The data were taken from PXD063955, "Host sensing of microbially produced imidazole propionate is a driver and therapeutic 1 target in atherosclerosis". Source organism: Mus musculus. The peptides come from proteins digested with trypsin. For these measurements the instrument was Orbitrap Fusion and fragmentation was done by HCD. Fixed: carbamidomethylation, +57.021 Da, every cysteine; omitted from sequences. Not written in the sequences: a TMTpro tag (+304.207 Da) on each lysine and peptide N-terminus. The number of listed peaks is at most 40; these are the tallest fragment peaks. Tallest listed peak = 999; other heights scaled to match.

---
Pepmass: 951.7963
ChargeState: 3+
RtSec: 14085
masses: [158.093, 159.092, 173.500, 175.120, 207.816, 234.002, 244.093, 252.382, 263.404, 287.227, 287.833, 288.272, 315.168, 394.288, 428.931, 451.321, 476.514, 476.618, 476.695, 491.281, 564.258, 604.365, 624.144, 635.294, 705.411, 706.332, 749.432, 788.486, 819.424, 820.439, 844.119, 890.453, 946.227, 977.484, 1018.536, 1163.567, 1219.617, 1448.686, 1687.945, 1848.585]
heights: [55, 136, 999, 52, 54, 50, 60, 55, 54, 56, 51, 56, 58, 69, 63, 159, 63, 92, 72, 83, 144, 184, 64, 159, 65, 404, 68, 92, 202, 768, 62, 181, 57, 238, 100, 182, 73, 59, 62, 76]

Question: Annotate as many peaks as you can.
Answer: 158.093: y1-NH3; 159.092: immonium W; 175.120: y1; 244.093: DQ internal; 315.168: GSGL internal; 491.281: b2; 564.258: y4; 604.365: b3; 635.294: y5; 705.411: b4; 706.332: y6; 819.424: y7; 820.439: b5; 890.453: y8; 977.484: y9; 1018.536: b7; 1163.567: y10; 1219.617: b10

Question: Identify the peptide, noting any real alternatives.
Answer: GELTDPTGSGLDQDWSAIAATQCR, probability 0.99

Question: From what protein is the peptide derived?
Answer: Inositol 1,4,5-trisphosphate-gated calcium channel ITPR3 (Itpr3, P70227), residues 1704 to 1727.

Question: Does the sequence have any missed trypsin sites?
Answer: Zero.

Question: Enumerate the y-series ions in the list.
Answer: y1, y4, y5, y6, y7, y8, y9 and y10.